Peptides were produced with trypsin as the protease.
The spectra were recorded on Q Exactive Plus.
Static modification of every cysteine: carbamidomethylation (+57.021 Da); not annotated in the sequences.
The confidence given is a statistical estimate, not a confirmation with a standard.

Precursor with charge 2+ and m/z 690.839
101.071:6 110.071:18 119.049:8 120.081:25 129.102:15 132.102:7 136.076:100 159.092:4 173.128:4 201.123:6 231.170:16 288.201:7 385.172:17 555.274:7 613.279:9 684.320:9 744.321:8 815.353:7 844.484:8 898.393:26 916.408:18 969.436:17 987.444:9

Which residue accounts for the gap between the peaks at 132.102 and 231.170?
The separation is 99.068, consistent with valine (V) at residue mass 99.068.

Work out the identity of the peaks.
132.102 y1; 231.170 y2; 555.274 b6; 684.320 b7; 815.353 b8; 916.408 b9; 987.444 b10; 898.393 b9-H2O; 969.436 b10-H2O; 385.172 internal PSAE; 613.279 internal PSAEVE; 136.076 immonium Y

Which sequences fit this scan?
APSAEVEMTAYVL, probability 85%; or APSAEVEMTAYVI, probability 15%
I/L variants: identical fragment masses.